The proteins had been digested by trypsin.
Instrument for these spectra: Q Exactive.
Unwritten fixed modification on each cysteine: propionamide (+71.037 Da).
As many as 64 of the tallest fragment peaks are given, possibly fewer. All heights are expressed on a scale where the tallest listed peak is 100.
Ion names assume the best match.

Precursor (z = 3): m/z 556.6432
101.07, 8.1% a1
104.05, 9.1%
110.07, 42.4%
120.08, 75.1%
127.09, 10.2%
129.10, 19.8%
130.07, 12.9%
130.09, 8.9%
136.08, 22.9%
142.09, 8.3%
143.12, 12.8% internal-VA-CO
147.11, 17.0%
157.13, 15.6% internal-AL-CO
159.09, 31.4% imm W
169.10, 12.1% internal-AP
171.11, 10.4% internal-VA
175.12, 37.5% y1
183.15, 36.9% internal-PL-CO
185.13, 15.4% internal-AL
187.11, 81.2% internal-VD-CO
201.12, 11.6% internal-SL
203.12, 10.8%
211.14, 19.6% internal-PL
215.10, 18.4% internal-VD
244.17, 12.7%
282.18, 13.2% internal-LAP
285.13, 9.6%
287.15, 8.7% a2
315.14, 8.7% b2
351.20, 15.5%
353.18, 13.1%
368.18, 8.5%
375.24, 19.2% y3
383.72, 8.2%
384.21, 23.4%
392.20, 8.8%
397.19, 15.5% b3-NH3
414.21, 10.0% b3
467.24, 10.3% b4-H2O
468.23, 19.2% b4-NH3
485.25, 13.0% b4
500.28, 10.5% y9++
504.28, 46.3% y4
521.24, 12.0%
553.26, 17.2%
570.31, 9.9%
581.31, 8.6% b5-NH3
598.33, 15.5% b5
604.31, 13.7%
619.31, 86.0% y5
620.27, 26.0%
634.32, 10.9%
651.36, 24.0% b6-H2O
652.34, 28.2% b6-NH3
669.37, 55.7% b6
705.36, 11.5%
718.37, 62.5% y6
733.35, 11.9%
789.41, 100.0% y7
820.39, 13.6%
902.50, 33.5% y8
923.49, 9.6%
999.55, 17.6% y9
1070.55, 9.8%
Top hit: QWVALAPLAVDESLR
Estimated confidence: confident
Mods: none
Elemental formula: C76H122N20O22
Monoisotopic mass: 1666.9043 Da
Precursor error: +2.1 ppm
Intensity explained: 65%
Backbone bonds with an ion: 12 of 14
Stretches of unproven order: Q1-W2, S13-L14
Apparently also in the isolation window: MVHHDIIDAIENMK [z=3] - y1 147.11, b3 368.18, y3 392.20, y4 521.24, y5 634.32, y6 705.36, b6 733.35, y7 820.39